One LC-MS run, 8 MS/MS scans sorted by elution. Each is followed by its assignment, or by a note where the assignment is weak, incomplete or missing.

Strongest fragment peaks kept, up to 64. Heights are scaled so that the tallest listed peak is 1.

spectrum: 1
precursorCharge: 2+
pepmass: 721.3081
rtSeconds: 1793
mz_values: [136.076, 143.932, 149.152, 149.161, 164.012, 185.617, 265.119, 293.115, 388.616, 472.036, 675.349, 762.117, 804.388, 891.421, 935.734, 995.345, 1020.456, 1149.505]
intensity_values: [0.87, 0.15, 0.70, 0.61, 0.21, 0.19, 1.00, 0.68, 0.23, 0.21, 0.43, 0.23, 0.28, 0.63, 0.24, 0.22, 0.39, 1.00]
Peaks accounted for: 675.349 [y6+]; 804.388 [y7+ +E]; 891.421 [y8+ +S]; 1020.456 [y9+ +E]; 1149.505 [y10+ +E]; 293.115 [b2+ +YE]; 265.119 [a2+]; 136.076 [imm Y]
Ranking:
1. YEEESENASS(fo)LR (confidence 0.20)
2. YEEESENAS(fo)SLR (confidence 0.20)
These differ only in where the modification sits.

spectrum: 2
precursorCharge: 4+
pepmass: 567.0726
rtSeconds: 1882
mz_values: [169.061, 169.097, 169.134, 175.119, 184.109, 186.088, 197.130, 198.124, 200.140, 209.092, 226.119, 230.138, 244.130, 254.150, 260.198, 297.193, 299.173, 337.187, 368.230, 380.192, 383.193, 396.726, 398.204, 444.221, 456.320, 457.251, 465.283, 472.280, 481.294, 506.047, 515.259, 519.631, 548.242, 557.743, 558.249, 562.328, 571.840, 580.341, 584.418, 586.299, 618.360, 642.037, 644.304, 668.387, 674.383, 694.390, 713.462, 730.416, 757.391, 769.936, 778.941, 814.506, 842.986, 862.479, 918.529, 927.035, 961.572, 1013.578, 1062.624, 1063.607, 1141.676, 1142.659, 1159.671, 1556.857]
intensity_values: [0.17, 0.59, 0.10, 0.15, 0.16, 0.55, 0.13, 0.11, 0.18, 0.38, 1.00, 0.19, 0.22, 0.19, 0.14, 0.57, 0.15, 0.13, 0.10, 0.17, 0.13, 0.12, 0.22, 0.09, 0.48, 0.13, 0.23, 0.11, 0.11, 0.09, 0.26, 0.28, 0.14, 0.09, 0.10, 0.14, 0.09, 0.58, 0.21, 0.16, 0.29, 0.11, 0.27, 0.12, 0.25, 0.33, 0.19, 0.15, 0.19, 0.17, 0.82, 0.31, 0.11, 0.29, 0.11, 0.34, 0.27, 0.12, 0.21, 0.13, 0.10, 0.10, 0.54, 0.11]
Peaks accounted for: 260.198 [y2+ +IK]; 456.320 [y4+ +PV]; 584.418 [y5+ +K]; 713.462 [y6+ +E]; 814.506 [y7+ +T]; 961.572 [y8+ +F]; 481.294 [y8++]; 1062.624 [y9+ +T]; 1159.671 [y10+ +P]; 580.341 [y10++]; 730.416 [y14++]; 1556.857 [y15+ +P]; 778.941 [y15++]; 519.631 [y15+++]; 842.986 [y16++ +K]; 562.328 [y16+++]; 927.035 [y18++ +PA]; 618.360 [y18+++]; 642.037 [y19+++ +A]; 674.383 [y20+++ +P]; 506.047 [y20++++]; 244.130 [b2+ +DK]; 472.280 [y8-H2O++]; 1141.676 [y10-H2O+]; 1142.659 [y10-NH3+]; 769.936 [y15-H2O++]; 918.529 [y18-NH3++]; 226.119 [b2-H2O+]; 169.097 [internal-PA]; 169.134 [internal-PV-CO]; 197.130 [internal-PV]; 200.140 [internal-AK]; 297.193 [internal-KPA]; 337.187 [internal-PAPA]; 368.230 [internal-APAK]; 398.204 [internal-PAGTA]; 465.283 [internal-PAPAK]
Ranking:
1. DKPAPAKPAGTAPTFTEKPVIK via the M+1 peak (confidence 0.99)
Elemental formula: C104H170N26O30 | Bond coverage: 14 of 21 | Protein's organism: Mytilus edulis

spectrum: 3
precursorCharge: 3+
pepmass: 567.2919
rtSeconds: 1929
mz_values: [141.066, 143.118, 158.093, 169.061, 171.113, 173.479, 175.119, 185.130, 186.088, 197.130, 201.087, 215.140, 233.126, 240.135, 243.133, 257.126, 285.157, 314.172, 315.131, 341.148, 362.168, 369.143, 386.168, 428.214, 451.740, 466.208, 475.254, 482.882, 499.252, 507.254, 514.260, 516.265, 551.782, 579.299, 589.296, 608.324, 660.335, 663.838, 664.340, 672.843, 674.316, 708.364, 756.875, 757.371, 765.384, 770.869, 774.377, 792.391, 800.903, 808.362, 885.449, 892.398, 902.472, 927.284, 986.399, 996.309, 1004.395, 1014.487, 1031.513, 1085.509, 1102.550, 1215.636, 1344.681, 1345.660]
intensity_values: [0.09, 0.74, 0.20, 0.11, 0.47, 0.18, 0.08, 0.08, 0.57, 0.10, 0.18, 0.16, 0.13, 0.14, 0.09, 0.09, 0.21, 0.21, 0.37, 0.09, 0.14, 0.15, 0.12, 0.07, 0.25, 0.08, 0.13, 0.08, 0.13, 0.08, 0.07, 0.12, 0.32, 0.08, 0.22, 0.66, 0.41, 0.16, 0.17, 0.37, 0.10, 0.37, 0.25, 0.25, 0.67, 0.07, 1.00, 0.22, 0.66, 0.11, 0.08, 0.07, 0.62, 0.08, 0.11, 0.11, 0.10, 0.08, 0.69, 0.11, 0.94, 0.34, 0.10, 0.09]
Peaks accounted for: -
Ranking: no reliable match

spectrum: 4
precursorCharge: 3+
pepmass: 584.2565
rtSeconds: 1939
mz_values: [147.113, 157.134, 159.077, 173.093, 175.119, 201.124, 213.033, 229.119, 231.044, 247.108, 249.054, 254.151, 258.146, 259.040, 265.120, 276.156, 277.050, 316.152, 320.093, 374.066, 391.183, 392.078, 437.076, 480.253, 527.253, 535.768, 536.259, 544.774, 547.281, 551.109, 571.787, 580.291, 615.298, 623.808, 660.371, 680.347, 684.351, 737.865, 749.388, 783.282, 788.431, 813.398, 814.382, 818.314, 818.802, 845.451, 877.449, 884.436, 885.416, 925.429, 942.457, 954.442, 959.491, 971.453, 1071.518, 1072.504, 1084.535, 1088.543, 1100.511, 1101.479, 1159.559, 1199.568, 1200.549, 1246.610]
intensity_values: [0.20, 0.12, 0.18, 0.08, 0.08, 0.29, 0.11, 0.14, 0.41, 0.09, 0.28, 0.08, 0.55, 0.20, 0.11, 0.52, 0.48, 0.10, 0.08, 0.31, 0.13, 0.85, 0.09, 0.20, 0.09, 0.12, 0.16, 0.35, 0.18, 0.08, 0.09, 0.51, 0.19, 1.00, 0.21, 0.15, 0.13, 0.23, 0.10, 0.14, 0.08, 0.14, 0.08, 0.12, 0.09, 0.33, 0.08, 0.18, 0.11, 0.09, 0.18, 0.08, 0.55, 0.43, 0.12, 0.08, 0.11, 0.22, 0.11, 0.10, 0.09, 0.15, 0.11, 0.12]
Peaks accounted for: 147.113 [y1+ +K]; 276.156 [y2+ +E]; 391.183 [y3+ +N(deam)]; 547.281 [y4+ +R]; 660.371 [y5+ +L]; 788.431 [y6+ +Q]; 845.451 [y7+ +G]; 959.491 [y8+ +N]; 480.253 [y8++]; 1088.543 [y9+ +E]; 544.774 [y9++]; 1159.559 [y10+ +A]; 580.291 [y10++]; 1246.610 [y11+ +S]; 623.808 [y11++]; 680.347 [y12++ +L]; 737.865 [y13++ +D]; 277.050 [b2+ +C(cm)D]; 392.078 [b3+ +D]; 258.146 [y2-H2O+]; 942.457 [y8-NH3+]; 1071.518 [y9-NH3+]; 535.768 [y9-H2O++]; 536.259 [y9-NH3++]; 615.298 [y11-NH3++]; 259.040 [b2-H2O+]; 374.066 [b3-H2O+]; 249.054 [a2+]; 159.077 [internal-SA]; 201.124 [internal-LS]; 229.119 [internal-DL]; 316.152 [internal-DLS]
Ranking:
1. C(cm)DDLSAENGQLRN(deam)EK (confidence 0.99)
Elemental formula: C68H111N21O31S | Precursor mass error: +0.1 ppm | Bond coverage: 13 of 14 | Protein's organism: Mytilus edulis

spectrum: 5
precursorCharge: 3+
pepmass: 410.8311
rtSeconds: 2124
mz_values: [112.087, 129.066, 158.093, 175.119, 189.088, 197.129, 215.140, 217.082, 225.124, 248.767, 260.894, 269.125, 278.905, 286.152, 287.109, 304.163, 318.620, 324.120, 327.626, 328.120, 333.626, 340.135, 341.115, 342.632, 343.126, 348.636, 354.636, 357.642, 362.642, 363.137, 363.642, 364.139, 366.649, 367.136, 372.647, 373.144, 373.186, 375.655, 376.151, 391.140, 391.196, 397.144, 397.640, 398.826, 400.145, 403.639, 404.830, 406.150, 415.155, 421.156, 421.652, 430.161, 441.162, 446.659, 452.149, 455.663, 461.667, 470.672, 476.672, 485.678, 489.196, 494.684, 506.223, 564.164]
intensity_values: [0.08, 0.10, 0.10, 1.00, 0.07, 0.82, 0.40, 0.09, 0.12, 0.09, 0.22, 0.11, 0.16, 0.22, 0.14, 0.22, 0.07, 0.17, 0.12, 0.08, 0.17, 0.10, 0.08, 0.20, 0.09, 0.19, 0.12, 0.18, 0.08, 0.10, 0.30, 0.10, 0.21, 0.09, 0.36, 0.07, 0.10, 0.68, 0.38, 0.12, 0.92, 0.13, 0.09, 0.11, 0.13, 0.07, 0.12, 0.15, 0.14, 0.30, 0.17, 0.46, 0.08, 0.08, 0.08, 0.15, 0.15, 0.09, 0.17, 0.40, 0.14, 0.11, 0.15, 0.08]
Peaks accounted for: 175.119 [y1+ +R]; 304.163 [y2+ +E]; 391.196 [y3+ +S]; 372.647 [y6++ +SLD(ca)]; 430.161 [y7++ +D]; 287.109 [y7+++]; 494.684 [y8++ +E]; 158.093 [y1-NH3+]; 286.152 [y2-H2O+]; 373.186 [y3-H2O+]; 363.642 [y6-H2O++]; 421.156 [y7-H2O++]; 421.652 [y7-NH3++]; 485.678 [y8-H2O++]; 225.124 [b2-H2O+]; 215.140 [a2+]; 404.830 [precursor-H2O+++]; 189.088 [internal-SE-CO]; 217.082 [internal-SE]; 112.087 [imm R-NH3]
Ranking:
1. ELEDSLDSER + a calcium ion in place of two protons (+37.947 Da) (site open) (confidence 0.90)
Protein's organism: Mytilus edulis

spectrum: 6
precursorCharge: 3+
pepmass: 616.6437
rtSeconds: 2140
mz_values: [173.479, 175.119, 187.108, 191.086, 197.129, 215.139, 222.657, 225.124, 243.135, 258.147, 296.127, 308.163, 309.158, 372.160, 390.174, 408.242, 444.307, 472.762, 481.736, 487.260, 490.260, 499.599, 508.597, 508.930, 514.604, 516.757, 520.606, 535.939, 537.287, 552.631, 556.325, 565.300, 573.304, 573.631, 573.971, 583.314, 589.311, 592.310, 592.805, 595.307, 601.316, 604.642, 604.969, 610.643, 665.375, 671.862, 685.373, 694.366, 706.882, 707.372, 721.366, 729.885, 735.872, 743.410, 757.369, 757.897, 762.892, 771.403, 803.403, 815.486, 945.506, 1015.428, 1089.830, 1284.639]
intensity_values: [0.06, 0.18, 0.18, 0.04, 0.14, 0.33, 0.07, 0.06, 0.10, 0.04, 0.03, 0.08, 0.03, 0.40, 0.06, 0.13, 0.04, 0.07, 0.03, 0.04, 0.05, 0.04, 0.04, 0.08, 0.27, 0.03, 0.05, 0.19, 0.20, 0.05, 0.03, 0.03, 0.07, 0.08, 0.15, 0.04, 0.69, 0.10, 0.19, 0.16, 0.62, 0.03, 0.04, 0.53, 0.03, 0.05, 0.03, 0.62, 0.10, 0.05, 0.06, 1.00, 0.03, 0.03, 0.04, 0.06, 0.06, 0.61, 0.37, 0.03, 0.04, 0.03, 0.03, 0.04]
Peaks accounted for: 175.119 [y1+ +R]; 444.307 [y3+ +IR]; 222.657 [y3++]; 408.242 [y6++ +LEE]; 472.762 [y7++ +E]; 537.287 [y8++ +E]; 601.316 [y9++ +Q]; 694.366 [y10++ +K(cm)]; 729.885 [y11++ +A]; 803.403 [y12++ +M(ox)]; 535.939 [y12+++]; 573.631 [y13+++ +L]; 243.135 [b2+ +EL]; 390.174 [b3+ +M(ox)]; 556.325 [y4-NH3+]; 685.373 [y5-NH3+]; 592.310 [y9-H2O++]; 592.805 [y9-NH3++]; 721.366 [y11-NH3++]; 771.403 [y12-CH4SO++]; 225.124 [b2-H2O+]; 372.160 [b3-H2O+]; 583.314 [b5-CH4SO+]; 215.139 [a2+]; 610.643 [precursor-H2O+++]; 258.147 [internal-AK(cm)]; 573.971 [y13+++ iso1]
Ranking:
1. ELM(ox)AK(cm)QEELEEIRR (confidence 0.75)

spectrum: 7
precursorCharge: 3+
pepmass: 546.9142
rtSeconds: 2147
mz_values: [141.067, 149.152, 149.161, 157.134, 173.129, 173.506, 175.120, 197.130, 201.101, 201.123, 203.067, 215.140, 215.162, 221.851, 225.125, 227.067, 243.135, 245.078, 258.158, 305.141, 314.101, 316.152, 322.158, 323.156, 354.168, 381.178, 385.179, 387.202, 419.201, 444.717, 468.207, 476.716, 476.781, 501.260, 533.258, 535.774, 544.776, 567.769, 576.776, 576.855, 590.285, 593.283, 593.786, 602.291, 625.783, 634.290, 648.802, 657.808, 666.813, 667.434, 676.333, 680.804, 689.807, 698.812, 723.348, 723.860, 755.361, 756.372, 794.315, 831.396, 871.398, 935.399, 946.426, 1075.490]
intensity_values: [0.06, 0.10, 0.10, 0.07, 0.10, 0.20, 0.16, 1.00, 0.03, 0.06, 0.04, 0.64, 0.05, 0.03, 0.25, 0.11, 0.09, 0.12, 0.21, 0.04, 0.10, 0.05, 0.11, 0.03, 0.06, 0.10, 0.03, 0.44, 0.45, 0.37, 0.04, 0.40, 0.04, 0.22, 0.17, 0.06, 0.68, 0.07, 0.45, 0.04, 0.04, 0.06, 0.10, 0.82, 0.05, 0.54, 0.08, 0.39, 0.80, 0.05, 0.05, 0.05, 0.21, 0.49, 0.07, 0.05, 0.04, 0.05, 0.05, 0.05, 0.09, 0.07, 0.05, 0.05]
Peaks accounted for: 175.120 [y1+ +R]; 322.158 [y2+ +M(ox)]; 419.201 [y6++]; 476.716 [y7++ +D]; 533.258 [y8++ +L]; 576.776 [y9++ +S]; 634.290 [y10++ +D]; 698.812 [y11++ +E]; 755.361 [y12++ +L]; 243.135 [b2+ +EL]; 258.158 [y2-CH4SO+]; 387.202 [y3-CH4SO+]; 590.285 [y4-NH3+]; 935.399 [y7-NH3+]; 444.717 [y7-CH4SO++]; 468.207 [y7-NH3++]; 501.260 [y8-CH4SO++]; 544.776 [y9-CH4SO++]; 567.769 [y9-H2O++]; 602.291 [y10-CH4SO++]; 625.783 [y10-NH3++]; 666.813 [y11-CH4SO++]; 689.807 [y11-H2O++]; 225.125 [b2-H2O+]; 354.168 [b3-H2O+]; 215.140 [a2+]; 316.152 [internal-DSL]
Ranking:
1. ELEDSLDSE(me)REM(ox)R (confidence 0.55)
2. ELEDSLDSERE(me)M(ox)R (confidence 0.25)
These differ only in where the modification sits.
Protein's organism: Mytilus edulis

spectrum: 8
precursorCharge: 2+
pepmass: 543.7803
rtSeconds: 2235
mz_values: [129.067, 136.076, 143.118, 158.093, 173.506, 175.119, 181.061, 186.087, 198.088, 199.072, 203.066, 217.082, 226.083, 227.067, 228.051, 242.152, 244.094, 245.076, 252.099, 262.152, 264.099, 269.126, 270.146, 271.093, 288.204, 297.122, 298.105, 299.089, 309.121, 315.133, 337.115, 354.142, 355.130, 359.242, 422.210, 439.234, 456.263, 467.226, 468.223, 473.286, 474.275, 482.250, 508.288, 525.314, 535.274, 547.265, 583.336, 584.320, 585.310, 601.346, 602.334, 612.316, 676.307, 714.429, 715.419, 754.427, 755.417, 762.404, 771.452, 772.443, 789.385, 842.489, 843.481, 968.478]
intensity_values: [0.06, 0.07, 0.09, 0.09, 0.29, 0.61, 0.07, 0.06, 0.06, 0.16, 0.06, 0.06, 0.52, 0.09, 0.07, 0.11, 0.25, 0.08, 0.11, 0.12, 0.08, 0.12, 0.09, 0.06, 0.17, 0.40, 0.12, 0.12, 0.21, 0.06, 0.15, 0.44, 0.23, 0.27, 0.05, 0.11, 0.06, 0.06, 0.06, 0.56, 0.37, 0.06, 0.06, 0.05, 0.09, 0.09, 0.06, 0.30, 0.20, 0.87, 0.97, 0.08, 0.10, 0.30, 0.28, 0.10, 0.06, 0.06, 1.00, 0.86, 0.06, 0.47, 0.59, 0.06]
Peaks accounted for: 175.119 [y1+ +R]; 288.204 [y2+ +L]; 359.242 [y3+ +A]; 473.286 [y4+ +N]; 602.334 [y5+ +Q(deam)]; 715.419 [y6+ +L]; 772.443 [y7+ +G]; 843.481 [y8+ +A]; 244.094 [b2+ +EN]; 315.133 [b3+ +A]; 158.093 [y1-NH3+]; 456.263 [y4-NH3+]; 585.310 [y5-NH3+]; 755.417 [y7-NH3+]; 226.083 [b2-H2O+]; 227.067 [b2-NH3+]; 297.122 [b3-H2O+]; 298.105 [b3-NH3+]; 354.142 [b4-H2O+]; 355.130 [b4-NH3+]; 467.226 [b5-H2O+]; 535.274 [precursor-NH3++]; 129.067 [internal-AG]; 186.087 [internal-NA]; 242.152 [internal-AGL]
Ranking:
1. ENAGLQ(deam)NALR (confidence 0.60)
2. ENAGLQN(deam)ALR (confidence 0.35)
These differ only in where the modification sits.
Protein's organism: Mytilus edulis

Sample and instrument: Sample: Mytilus edulis. The study examines a histidine-rich mussel foot protein (mefp-12) and its role in zinc-dependent assembly and curing of mussel adhesive plaques. Gel bands of mussel glue proteins were analysed by proteomics to identify proteins. The protease here was trypsin. Which instrument? Orbitrap Fusion.